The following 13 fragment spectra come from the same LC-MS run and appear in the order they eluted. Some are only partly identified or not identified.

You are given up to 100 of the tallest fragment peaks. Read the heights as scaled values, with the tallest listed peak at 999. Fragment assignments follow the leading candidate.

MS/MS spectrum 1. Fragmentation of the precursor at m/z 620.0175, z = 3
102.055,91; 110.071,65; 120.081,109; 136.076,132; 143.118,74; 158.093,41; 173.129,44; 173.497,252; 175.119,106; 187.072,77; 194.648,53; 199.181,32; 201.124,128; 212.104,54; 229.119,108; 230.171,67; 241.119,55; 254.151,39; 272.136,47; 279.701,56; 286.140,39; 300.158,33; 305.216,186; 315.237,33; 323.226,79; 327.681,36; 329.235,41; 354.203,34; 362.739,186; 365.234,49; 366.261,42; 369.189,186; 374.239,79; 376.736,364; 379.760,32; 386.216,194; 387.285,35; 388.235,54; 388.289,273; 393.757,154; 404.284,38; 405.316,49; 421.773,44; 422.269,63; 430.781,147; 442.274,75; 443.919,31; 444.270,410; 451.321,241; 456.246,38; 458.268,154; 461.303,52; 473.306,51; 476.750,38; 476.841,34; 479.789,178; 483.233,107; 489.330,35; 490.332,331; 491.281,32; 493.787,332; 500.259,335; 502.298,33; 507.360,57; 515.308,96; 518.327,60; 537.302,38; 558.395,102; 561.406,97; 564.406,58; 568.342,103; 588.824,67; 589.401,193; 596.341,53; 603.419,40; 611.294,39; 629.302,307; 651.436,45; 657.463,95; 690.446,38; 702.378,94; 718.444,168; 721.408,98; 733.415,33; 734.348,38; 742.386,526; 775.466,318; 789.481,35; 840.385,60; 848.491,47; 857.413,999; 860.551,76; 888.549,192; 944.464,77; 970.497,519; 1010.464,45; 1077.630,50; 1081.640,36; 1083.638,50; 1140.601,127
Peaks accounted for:
175.12 y1
386.22 y3
500.26 y4
629.30 y5
742.39 y6
857.41 y7
970.50 y8
1140.60 y10
490.33 b2
589.40 b3
718.44 b4
775.47 b5
388.24 b5 2+
888.55 b6
158.09 y1-NH3
272.14 y2-NH3
369.19 y3-NH3
483.23 y4-NH3
611.29 y5-H2O
840.39 y7-NH3
476.75 y8-H2O 2+
473.31 b2-NH3
405.32 a1
561.41 a3
690.45 a4
860.55 a6
187.07 internal EG
201.12 internal VE-CO
212.10 internal NP
229.12 internal VE
286.14 internal GVE
300.16 internal EGL
102.06 immonium E
305.22 cleaved tag
Best hit: K[+304.2071]GVEGLIDIENPNR - 90% / [+304.2071]-KGVEGLIDIENPNR - 10%
The doubt is over which residue is modified.
Modifications: a TMTpro tag on K1 | Precursor error: +1.4 ppm | From protein: 28 kDa heat- and acid-stable phosphoprotein (Pdap1, Q3UHX2) | Protein positions: 75-88 | Neutral mass: 1857.031 Da

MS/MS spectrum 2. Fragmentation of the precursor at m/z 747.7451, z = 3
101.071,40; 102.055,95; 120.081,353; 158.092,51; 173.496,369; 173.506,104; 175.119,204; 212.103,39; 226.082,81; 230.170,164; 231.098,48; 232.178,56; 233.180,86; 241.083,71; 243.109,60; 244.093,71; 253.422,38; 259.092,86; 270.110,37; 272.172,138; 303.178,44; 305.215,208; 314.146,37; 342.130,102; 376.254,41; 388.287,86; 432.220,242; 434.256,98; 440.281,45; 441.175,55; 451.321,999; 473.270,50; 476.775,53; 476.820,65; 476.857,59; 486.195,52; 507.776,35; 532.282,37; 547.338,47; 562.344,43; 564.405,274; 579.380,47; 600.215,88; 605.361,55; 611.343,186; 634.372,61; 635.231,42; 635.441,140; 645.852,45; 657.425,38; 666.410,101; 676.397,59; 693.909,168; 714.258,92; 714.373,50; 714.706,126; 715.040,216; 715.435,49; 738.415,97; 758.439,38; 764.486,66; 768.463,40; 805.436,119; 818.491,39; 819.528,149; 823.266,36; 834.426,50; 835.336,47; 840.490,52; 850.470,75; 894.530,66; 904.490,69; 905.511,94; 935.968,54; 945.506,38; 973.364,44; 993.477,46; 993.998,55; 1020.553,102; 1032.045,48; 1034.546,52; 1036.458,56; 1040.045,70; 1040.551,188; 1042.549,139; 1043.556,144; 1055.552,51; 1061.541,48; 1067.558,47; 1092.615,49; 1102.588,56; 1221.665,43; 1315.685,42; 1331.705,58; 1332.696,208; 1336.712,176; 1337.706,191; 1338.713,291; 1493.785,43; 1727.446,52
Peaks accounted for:
175.12 y1
303.18 y3
432.22 y4
1092.62 y7
1221.67 y8
611.34 y8 2+
1336.71 y9
904.49 y14 2+
434.26 b1
547.34 b2
634.37 b3
818.49 b5
905.51 b6
1020.55 b7
158.09 y1-NH3
102.06 immonium E
305.22 cleaved tag
1337.71 y9 isotope
1338.71 y9 2nd isotope
Best hit: [+304.2071]-ELSLASN[+0.9840]ELK[+304.2071]DEGAR - 99%
Modifications: a TMTpro tag on the N-terminus, deamidation on N7 and a TMTpro tag on K10 | Precursor error: -0.5 ppm | From protein: Ribonuclease inhibitor (Rnh1, Q91VI7) | Protein positions: 283-297 | Neutral mass: 2240.213 Da

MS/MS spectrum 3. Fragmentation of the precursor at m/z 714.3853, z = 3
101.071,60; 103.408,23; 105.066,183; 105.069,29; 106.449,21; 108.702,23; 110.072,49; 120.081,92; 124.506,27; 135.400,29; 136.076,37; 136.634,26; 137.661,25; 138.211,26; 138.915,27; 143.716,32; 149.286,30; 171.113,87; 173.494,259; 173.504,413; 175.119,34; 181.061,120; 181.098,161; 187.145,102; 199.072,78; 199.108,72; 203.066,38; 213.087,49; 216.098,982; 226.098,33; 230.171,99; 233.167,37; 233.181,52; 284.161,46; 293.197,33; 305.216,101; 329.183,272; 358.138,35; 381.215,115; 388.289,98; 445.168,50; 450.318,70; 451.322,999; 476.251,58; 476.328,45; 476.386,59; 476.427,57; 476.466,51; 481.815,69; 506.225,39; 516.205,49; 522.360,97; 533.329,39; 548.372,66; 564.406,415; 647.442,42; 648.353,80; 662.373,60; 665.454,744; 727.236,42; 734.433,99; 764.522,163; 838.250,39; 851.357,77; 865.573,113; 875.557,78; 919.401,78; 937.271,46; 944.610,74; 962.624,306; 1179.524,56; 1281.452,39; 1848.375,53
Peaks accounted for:
451.32 y1
564.41 y2
665.45 y3
764.52 y4
865.57 y5
962.62 y6
481.82 y6 2+
216.10 b2
329.18 b3
476.25 b4
1179.52 b11
647.44 y3-H2O
944.61 y6-H2O
199.07 b2-NH3
171.11 internal PT-CO
181.10 internal PT-H2O
199.11 internal PT
203.07 internal SD
358.14 internal DNQ
445.17 internal SDNQ
101.07 immonium Q
120.08 immonium F
305.22 cleaved tag
Best hit: SQIFSTASDNQPTVTIK[+304.2071] - 99%
Modifications: a TMTpro tag on K17 | Precursor error: +0.2 ppm | From protein: Endoplasmic reticulum chaperone BiP (Hspa5, P20029) | Protein positions: 449-465 | Neutral mass: 2140.134 Da

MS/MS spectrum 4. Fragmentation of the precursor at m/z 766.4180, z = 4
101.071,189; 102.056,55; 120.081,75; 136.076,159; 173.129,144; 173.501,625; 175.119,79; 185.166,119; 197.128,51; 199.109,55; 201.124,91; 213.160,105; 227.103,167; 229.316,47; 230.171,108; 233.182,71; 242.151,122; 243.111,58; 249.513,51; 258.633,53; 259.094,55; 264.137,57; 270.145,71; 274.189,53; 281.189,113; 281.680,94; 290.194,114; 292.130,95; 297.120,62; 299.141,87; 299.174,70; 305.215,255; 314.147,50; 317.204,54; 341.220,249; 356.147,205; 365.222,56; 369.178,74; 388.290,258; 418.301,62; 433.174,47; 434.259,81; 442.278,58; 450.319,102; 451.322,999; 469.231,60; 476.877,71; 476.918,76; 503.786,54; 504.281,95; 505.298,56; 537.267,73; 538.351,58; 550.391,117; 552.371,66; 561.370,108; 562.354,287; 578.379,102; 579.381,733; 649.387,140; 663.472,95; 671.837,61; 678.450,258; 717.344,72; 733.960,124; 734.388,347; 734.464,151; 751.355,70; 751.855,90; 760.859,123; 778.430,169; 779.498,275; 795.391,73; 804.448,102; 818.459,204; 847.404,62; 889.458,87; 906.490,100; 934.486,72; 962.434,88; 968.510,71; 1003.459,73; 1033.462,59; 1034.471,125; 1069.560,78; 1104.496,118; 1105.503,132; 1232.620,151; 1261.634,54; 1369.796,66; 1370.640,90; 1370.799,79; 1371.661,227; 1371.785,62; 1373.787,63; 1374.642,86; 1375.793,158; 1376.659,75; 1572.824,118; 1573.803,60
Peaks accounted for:
451.32 y1
579.38 y2
290.19 y2 2+
678.45 y3
779.50 y4
213.16 b2
341.22 b3
504.28 b4
1572.82 b10
561.37 y2-H2O
562.35 y2-NH3
281.68 y2-NH3 2+
185.17 a2
356.15 internal PEE
469.23 internal PEEL
649.39 internal SEK[+304.2071]
778.43 internal ESEK[+304.2071]
101.07 immonium Q
102.06 immonium E
136.08 immonium Y
305.22 cleaved tag
Best hit: VLQYYQESEK[+304.2071]PEELGSVTVQK[+304.2071] - 90%
Modifications: a TMTpro tag on K10 and a TMTpro tag on K21 | Precursor error: -1.3 ppm | From protein: Mitochondrial carrier homolog 2 (Mtch2, Q791V5) | Protein positions: 91-111 | Neutral mass: 3061.643 Da

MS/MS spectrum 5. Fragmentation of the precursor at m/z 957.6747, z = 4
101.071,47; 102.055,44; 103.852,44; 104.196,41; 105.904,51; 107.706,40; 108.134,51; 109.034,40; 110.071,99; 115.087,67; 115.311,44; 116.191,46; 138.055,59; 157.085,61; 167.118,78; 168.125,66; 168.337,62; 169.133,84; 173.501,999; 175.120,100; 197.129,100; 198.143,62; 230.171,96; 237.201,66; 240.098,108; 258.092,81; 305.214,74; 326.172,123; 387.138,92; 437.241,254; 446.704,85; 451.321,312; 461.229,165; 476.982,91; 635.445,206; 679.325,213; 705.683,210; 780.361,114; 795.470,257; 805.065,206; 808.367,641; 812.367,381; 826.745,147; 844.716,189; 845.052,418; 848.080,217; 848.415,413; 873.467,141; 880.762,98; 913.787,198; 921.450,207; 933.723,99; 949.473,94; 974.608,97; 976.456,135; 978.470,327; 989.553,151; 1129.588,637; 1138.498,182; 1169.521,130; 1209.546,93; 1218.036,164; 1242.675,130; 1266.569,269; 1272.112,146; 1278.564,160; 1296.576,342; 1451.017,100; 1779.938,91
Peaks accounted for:
451.32 y1
635.45 y3
795.47 y4
989.55 y6
976.46 y14 2+
1169.52 y17 2+
1218.04 y18 2+
812.37 y18 3+
1266.57 y19 2+
844.72 y19 3+
679.33 b4
808.37 b5
921.45 b6
978.47 b7
1138.50 b8
1209.55 b9
1296.58 b10
1278.56 b10-H2O
102.06 immonium E
110.07 immonium H
305.21 cleaved tag
845.05 y19 3+ isotope
Best hit: [+304.2071]-DGSDELGC[+57.0215]ASPPPC[+57.0215]EPNEFAC[+57.0215]EN[+0.9840]GHC[+57.0215]ALK[+304.2071] - 80% / [+304.2071]-DGSDELGC[+57.0215]ASPPPC[+57.0215]EPN[+0.9840]EFAC[+57.0215]ENGHC[+57.0215]ALK[+304.2071] - 10%
The doubt is over which residue is modified.
From protein: Basement membrane-specific heparan sulfate proteoglycan core protein (Hspg2, Q05793) | Protein positions: 312-340 | Neutral mass: 3826.670 Da

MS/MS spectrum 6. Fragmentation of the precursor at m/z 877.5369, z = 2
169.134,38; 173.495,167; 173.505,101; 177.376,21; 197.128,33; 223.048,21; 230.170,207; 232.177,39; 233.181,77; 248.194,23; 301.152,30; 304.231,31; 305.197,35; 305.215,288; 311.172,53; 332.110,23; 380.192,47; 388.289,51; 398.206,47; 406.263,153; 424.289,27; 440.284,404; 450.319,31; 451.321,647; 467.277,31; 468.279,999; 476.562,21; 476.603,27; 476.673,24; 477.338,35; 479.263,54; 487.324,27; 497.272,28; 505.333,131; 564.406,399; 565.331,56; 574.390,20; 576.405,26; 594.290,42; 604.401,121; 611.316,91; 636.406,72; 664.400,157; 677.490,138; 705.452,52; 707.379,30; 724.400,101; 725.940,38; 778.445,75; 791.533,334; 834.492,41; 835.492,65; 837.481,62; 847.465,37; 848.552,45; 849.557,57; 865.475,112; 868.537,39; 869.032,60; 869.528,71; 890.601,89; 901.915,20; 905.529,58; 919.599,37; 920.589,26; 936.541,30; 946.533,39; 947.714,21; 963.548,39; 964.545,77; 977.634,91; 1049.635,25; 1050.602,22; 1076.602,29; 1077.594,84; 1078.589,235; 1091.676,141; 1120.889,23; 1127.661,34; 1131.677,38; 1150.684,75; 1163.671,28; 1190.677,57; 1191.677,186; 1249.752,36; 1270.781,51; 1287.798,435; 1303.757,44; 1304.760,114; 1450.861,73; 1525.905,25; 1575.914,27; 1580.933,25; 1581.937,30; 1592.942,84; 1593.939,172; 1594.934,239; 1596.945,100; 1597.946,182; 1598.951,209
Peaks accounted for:
451.32 y1
564.41 y2
677.49 y3
920.59 y6
1049.64 y7
1150.68 y8
1249.75 y9
406.26 b1
505.33 b2
604.40 b3
705.45 b4
834.49 b5
905.53 b6
1077.59 b8
1190.68 b9
1303.76 b10
487.32 b2-H2O
477.34 a2
576.41 a3
868.54 p-H2O 2+
869.03 p-NH3 2+
305.22 cleaved tag
869.53 p-NH3 2+ isotope
Best hit: [+304.2071]-TVVTEAGN[+0.9840]LLK[+304.2071] - 20% / [+304.2071]-TVVTEAGNLLK[+304.2071] isolated at M+1 - 15%
The 1 Da shift has two readings: isotope or deamidation.
Neutral mass: 1753.059 Da

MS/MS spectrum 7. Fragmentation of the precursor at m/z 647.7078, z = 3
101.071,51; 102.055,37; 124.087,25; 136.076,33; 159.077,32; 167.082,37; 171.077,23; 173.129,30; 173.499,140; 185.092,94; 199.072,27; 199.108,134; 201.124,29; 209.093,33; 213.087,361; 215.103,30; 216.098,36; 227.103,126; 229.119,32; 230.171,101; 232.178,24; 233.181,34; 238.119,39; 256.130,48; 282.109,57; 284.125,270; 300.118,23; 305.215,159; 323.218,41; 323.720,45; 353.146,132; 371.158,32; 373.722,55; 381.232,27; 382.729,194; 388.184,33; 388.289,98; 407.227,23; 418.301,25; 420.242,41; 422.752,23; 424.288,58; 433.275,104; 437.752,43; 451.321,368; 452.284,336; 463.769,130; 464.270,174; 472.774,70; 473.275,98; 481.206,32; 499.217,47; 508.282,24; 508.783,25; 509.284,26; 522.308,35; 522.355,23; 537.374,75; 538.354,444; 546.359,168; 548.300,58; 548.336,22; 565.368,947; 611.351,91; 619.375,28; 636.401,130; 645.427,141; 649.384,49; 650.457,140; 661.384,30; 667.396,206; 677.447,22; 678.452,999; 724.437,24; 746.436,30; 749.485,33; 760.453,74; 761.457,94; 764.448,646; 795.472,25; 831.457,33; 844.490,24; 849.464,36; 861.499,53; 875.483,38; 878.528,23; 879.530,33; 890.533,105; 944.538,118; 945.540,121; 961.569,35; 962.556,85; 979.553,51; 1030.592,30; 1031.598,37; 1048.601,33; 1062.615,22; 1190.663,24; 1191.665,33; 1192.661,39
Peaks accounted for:
451.32 y1
611.35 y2
724.44 y3
795.47 y4
979.55 y6
420.24 b1
548.30 b2
661.38 b3
849.46 b5
962.56 b6
831.46 b5-H2O
944.54 b6-H2O
101.07 immonium Q
305.22 cleaved tag
945.54 b6-H2O isotope
Best hit: [+304.2071]-N[+0.9840]QLTSLPSAIC[+57.0215]K[+304.2071] - 85%
Modifications: a TMTpro tag on the N-terminus, deamidation on N1, carbamidomethylation on C11 and a TMTpro tag on K12 | Precursor error: +6.1 ppm | From protein: Protein flightless-1 homolog (Flii, Q9JJ28) | Protein positions: 279-290 | Neutral mass: 1940.102 Da

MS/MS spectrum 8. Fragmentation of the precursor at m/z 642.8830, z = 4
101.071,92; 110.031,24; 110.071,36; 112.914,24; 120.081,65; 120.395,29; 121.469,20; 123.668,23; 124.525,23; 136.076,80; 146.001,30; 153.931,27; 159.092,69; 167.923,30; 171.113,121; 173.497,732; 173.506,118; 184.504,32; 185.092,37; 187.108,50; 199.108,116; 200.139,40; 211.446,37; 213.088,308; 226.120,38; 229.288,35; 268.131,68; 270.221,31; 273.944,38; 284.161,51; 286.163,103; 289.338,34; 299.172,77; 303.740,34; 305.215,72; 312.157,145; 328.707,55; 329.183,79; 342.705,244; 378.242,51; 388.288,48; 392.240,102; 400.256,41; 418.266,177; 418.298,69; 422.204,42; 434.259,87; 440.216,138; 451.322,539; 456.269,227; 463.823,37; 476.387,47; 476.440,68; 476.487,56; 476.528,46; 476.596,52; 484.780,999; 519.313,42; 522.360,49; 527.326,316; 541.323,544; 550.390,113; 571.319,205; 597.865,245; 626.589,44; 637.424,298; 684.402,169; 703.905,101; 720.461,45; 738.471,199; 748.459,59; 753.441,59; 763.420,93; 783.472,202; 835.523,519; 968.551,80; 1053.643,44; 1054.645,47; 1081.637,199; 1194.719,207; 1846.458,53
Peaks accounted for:
451.32 y1
550.39 y2
637.42 y3
738.47 y4
835.52 y5
418.27 y5 2+
434.26 b1
571.32 b2
286.16 b2 2+
684.40 b3
342.71 b3 2+
783.47 b4
392.24 b4 2+
456.27 b5 2+
968.55 b6
484.78 b6 2+
1081.64 b7
541.32 b7 2+
1194.72 b8
597.87 b8 2+
703.91 b10 2+
753.44 b11 2+
720.46 y4-H2O
1053.64 a7
171.11 internal GL
185.09 internal PD-CO
187.11 internal SV
199.11 internal PT
213.09 internal PD
299.17 internal QGL
312.16 internal PDV
440.22 internal PDVQ
101.07 immonium Q
110.07 immonium H
305.22 cleaved tag
1054.65 a7 isotope
Best hit: [+304.2071]-EHLVQGLLPDVQVPTSVK[+304.2071] isolated at M+1 - 99%
Modifications: a TMTpro tag on the N-terminus and a TMTpro tag on K18 | From protein: Structural maintenance of chromosomes flexible hinge domain-containing protein 1 (Smchd1, Q6P5D8) | Protein positions: 1103-1120 | Neutral mass: 2567.503 Da (M+1 peak)

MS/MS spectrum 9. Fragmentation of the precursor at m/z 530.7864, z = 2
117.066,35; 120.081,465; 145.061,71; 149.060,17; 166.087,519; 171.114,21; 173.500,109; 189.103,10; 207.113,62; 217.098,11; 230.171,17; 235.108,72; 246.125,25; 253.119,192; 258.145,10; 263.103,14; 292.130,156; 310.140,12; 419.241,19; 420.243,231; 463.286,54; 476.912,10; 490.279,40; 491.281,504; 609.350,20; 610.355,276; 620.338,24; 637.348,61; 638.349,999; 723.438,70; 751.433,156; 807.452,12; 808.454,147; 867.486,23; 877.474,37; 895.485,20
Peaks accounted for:
166.09 y1
253.12 y2
310.14 y3
420.24 b1
491.28 b2
638.35 b3
751.43 b4
808.45 b5
895.49 b6
235.11 y2-H2O
292.13 y3-H2O
620.34 b3-H2O
877.47 b6-H2O
463.29 a2
610.36 a3
723.44 a4
867.49 a6
117.07 internal GS-CO
145.06 internal GS
171.11 internal LG
258.15 internal LGS
120.08 immonium F
Best hit: [+304.2071]-DAFLGSF - 99%
Modifications: a TMTpro tag on the N-terminus | Precursor error: +2.0 ppm | From protein: Albumin (ALB, P02769) | Protein positions: 347-353 | Neutral mass: 1059.558 Da

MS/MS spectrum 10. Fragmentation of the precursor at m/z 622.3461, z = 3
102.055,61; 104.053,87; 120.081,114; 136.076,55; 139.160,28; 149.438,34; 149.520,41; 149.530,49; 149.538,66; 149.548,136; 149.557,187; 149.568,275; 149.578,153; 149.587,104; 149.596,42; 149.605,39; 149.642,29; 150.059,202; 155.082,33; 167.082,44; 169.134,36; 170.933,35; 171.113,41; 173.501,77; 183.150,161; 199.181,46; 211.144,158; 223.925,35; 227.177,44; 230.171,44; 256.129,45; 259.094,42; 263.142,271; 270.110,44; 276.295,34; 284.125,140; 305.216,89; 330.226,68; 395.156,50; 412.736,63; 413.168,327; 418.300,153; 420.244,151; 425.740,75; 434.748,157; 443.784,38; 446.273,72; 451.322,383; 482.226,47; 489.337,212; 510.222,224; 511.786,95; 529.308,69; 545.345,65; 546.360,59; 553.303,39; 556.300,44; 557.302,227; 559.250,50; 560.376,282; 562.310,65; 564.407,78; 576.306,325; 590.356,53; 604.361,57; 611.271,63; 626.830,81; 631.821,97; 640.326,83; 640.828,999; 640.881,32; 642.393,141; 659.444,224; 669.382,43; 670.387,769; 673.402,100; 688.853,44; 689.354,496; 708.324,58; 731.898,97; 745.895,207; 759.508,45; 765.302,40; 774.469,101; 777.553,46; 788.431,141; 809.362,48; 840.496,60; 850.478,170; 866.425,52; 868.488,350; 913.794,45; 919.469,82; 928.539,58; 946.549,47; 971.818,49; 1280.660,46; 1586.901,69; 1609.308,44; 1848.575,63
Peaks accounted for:
446.27 y4
545.35 y5
673.40 y6
788.43 y7
919.47 y8
688.85 y13 2+
418.30 b1
489.34 b2
560.38 b3
659.44 b4
774.47 b5
946.55 b7
928.54 b7-H2O
104.05 immonium M
305.22 cleaved tag
Best hit: [+304.2071]-LAAVDATMN[+0.9840]QVLASR - 85%
Modifications: a TMTpro tag on the N-terminus and deamidation on N9 | Precursor error: +6.2 ppm | From protein: Protein disulfide-isomerase A6 (Pdia6, Q3TML0) | Protein positions: 222-236 | Neutral mass: 1864.016 Da

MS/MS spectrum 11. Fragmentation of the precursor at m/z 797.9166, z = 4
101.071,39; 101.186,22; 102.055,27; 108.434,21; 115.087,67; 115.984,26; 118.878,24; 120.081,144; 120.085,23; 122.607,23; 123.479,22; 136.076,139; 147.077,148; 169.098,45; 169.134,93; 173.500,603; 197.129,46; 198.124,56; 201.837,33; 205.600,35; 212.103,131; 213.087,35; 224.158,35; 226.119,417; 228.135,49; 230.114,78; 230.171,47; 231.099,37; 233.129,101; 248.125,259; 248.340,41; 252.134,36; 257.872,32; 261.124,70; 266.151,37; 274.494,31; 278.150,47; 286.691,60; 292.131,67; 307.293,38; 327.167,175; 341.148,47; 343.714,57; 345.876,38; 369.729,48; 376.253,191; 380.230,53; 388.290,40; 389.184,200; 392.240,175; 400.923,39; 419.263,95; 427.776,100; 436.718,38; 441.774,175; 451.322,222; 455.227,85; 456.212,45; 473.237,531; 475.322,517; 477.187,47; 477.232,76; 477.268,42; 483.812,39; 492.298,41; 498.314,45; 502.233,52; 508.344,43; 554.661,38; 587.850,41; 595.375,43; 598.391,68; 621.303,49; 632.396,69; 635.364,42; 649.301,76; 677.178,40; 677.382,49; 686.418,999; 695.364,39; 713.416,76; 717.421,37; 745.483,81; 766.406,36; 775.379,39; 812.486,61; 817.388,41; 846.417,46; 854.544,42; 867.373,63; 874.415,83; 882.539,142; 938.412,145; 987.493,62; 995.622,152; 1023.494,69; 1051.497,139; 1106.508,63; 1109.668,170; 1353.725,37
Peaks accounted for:
147.08 y1
248.13 y2
473.24 y4
376.25 b1
475.32 b2
686.42 b4
882.54 b6
995.62 b7
1109.67 b8
230.11 y2-H2O
231.10 y2-NH3
455.23 y4-H2O
456.21 y4-NH3
854.54 a6
266.15 internal PAP
327.17 internal PQT
389.18 internal PYQ
502.23 internal PPSGY
649.30 internal PPSGYF
101.07 immonium Q
120.08 immonium F
136.08 immonium Y
Best hit: [+304.2071]-AVPNPVINPYQPAPPSGYFM[+15.9949]AAIPQTQ - 75%
Neutral mass: 3187.637 Da

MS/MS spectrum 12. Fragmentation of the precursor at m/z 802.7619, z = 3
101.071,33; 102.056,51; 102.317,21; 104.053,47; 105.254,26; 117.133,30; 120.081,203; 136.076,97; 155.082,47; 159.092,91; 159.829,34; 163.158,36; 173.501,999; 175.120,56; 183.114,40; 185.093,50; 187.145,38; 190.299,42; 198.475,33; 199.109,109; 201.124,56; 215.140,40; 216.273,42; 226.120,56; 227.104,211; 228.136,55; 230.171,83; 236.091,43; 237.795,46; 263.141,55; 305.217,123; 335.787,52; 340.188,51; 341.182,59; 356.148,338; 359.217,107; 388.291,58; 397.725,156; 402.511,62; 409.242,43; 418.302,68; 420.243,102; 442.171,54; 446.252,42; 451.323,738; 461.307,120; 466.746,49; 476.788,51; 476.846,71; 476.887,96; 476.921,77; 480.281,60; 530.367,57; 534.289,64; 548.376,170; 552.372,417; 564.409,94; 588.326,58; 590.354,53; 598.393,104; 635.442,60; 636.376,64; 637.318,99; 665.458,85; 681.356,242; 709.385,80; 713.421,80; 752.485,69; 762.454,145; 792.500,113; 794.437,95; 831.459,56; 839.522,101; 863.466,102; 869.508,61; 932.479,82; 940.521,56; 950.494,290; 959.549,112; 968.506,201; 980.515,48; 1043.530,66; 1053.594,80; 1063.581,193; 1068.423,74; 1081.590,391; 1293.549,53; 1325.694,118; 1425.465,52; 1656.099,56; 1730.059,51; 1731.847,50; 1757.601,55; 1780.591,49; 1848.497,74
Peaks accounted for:
451.32 y1
552.37 y2
665.46 y3
752.49 y4
839.52 y5
1325.69 y9
863.47 y13 2+
420.24 b1
534.29 b2
681.36 b3
794.44 b4
968.51 b6
1081.59 b7
950.49 b6-H2O
1063.58 b7-H2O
1053.59 a7
340.19 internal LPE
356.15 internal PEE
102.06 immonium E
104.05 immonium M
120.08 immonium F
305.22 cleaved tag
Best hit: [+304.2071]-N[+0.9840]NFLSSLPEEMSSLTK[+304.2071] - 95%
Modifications: a TMTpro tag on the N-terminus, deamidation on N1 and a TMTpro tag on K16 | Precursor error: -0.3 ppm | From protein: Leucine-rich repeat-containing protein 40 (Lrrc40, Q9CRC8) | Protein positions: 481-496 | Neutral mass: 2405.264 Da

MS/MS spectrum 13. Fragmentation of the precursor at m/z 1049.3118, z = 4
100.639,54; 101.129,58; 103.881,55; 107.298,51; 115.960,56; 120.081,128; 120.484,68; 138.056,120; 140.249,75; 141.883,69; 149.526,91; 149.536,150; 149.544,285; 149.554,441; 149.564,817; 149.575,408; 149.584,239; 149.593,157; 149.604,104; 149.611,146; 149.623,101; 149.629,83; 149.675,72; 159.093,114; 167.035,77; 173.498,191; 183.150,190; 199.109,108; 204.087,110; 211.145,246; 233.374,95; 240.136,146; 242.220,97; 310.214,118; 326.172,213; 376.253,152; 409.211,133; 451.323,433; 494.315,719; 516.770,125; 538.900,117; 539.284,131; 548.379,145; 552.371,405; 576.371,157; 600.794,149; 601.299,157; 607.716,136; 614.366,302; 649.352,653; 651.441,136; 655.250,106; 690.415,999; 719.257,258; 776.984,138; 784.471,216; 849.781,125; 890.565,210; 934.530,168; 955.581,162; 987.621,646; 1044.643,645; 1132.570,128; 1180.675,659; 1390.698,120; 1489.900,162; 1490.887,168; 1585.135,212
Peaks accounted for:
451.32 y1
552.37 y2
651.44 y3
890.57 y6
987.62 y7
494.32 y7 2+
1044.64 y8
376.25 b1
576.37 b3
690.42 b4
934.53 b6
548.38 a3
240.14 internal PAA
539.28 internal PAAVEA
719.26 internal PFDEDD
120.08 immonium F
Best hit: [+304.2071]-ASLNPFDEDDLSSPTEGAISPAAVEAFLGPPAAVTK[+304.2071] isolated at M+1 - 90%
Modifications: a TMTpro tag on the N-terminus and a TMTpro tag on K36 | From protein: Rabenosyn-5 (Rbsn, Q80Y56) | Protein positions: 623-658 | Neutral mass: 4193.218 Da (M+1 peak)

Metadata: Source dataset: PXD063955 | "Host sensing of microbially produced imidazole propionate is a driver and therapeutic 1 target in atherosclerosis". Sample organism: Mus musculus. Digestion protease: trypsin. Data were collected with HCD fragmentation on Orbitrap Fusion.